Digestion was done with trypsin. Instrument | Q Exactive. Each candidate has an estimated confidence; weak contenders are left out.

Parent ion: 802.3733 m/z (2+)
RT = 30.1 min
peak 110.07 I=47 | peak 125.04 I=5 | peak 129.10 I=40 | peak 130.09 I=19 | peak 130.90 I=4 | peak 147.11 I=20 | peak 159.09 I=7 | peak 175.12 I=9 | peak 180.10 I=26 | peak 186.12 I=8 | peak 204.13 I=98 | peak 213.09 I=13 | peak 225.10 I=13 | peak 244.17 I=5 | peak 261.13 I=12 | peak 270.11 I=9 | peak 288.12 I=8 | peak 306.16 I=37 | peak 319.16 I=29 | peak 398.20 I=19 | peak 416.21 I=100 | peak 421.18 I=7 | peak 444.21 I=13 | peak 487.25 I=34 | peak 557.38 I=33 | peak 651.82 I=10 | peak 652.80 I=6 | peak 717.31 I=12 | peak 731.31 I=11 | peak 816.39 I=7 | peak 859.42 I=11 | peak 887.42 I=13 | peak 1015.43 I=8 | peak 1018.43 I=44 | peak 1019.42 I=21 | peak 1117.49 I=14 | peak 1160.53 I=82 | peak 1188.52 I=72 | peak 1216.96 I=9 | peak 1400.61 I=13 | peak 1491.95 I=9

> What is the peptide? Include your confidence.
#1 WDGRTDTGEVAPDGK: almost certain, 99%

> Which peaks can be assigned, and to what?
{"129.10": "y1-H2O", "130.09": "y1-NH3", "147.11": "y1", "159.09": "imm. W", "186.12": "y2-H2O", "204.13": "y2", "213.09": "int PD", "270.11": "int PDG", "288.12": "int TGE", "319.16": "y3", "398.20": "y4-H2O", "416.21": "y4", "487.25": "y5", "651.82": "y13²⁺", "731.31": "b6", "1018.43": "b9", "1117.49": "b10", "1160.53": "a11", "1188.52": "b11", "1400.61": "b13"}

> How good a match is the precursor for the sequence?
The error is +2.9 ppm, given a calculated m/z of 802.3710.